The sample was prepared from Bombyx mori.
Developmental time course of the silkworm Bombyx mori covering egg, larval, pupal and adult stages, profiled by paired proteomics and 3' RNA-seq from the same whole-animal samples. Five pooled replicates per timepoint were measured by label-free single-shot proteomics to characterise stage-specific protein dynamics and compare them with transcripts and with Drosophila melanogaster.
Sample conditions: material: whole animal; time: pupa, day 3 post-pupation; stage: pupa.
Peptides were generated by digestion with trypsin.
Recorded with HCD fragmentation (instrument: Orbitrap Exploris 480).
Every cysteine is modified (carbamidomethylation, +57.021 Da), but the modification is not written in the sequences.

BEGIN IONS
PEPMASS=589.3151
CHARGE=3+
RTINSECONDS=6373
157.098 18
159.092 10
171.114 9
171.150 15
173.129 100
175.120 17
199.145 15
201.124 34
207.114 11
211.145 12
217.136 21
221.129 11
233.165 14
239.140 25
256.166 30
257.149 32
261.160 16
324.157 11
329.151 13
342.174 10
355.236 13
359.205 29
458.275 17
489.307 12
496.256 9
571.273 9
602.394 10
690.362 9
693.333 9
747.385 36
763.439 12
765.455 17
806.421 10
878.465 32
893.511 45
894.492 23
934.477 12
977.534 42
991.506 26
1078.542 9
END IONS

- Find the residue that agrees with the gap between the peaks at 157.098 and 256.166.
  The gap equals 99.068 and corresponds to valine (V), which has a residue mass of 99.068.

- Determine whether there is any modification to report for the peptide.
  Nope.

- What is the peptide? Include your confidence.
  GVVVVAYSPFGTMVPSR
Confidence: 99%

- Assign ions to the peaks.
  y7 (747.385); b3 (256.166); y3 (359.205); y9 (991.506); b2 (157.098); y1 (175.120); y4 (458.275); b4 (355.236); y4-17^2+ (221.129); y9^2+ (496.256); y10 (1078.542); y6 (690.362)